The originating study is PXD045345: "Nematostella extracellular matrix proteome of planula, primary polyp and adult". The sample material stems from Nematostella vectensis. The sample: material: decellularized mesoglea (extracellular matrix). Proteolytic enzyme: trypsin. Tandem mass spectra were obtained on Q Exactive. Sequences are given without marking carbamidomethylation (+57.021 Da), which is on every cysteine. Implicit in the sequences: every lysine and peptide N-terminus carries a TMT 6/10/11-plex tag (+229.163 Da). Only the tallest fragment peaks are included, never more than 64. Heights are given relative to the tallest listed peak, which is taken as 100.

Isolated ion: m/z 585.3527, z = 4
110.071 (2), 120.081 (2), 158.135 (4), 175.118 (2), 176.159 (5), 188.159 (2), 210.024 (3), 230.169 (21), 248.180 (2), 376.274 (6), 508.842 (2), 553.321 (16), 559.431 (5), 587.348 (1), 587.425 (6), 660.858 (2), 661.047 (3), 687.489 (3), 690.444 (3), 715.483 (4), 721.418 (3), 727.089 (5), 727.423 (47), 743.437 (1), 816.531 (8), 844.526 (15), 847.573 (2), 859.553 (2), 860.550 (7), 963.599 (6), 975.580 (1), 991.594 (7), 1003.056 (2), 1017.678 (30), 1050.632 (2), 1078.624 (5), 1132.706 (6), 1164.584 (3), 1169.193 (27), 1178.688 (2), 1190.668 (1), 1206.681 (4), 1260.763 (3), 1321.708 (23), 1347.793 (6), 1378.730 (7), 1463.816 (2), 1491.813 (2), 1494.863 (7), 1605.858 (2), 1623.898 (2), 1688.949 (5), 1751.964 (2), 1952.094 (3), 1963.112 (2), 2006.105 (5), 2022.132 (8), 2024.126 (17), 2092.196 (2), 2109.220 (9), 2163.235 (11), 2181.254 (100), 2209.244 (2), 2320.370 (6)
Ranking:
  KQEFSQDGINKK	0.99
Elemental formula: C93[13C]16H180N22[15N]4O29 | Intensity explained: 37% | Bonds covered: 11 of 11 | Protein: Glucosidase 2 subunit beta (NEMVEDRAFT_v1g245724, A7SJQ2) | Location: 150-161 | Measured neutral mass: 2337.382 Da | Order taken from the database: none
Fragment ions:
120.08: imm. F
230.17: cleaved tag
376.27: y1+
559.43: a1+
587.43: b1+
687.49: a2+
715.48: b2+
816.53: a3+
844.53: b3+
847.57: y3+
963.60: a4+
991.59: b4+
1017.68: y5+
1050.63: a5+
1078.62: b5+
1132.71: y6+
1178.69: a6+
1206.68: b6+
1260.76: y7+
1321.71: b7+
1347.79: y8+
1378.73: b8+
1463.82: a9+
1491.81: b9+
1494.86: y9+
1605.86: b10+
1623.90: y10+
1751.96: y11+
1963.11: b11+